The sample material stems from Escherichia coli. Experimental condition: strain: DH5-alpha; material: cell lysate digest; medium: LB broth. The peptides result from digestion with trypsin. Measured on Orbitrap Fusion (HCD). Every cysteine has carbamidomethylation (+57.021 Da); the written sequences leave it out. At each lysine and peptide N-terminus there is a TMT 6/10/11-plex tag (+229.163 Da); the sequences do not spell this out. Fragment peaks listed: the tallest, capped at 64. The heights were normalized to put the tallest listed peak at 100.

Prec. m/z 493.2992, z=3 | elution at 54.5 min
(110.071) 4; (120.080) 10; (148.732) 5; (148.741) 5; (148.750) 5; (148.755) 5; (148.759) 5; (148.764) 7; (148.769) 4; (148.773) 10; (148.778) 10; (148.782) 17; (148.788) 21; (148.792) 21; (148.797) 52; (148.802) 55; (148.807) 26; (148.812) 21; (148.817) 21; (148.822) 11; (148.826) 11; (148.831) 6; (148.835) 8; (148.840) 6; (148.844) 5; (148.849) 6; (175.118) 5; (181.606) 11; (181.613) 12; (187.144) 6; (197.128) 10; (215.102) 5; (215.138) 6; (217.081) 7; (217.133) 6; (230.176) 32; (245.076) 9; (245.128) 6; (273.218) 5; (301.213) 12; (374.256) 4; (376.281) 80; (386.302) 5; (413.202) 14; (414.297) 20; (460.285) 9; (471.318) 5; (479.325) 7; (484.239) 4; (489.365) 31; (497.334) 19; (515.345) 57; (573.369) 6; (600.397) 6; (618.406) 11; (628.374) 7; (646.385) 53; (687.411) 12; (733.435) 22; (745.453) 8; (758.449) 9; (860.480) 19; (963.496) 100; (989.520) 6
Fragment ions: {"273.218": "a1", "301.213": "b1", "376.281": "y1", "386.302": "a2", "414.297": "b2", "489.365": "y2", "497.334": "b3-H2O", "515.345": "b3", "600.397": "y3-H2O", "618.406": "y3", "628.374": "b4-H2O", "646.385": "b4", "733.435": "y4", "745.453": "b5", "860.480": "b6", "989.520": "b7"}
Assignment: AITMVDELK
Probability: 99%
Next best: none in contention
Modifications: only the fixed ones
Formula: C60[13C]8H118N12[15N]2O19S
Precursor mass error: +8.8 ppm
Explained intensity: 36%
Residues the ladder does not order: none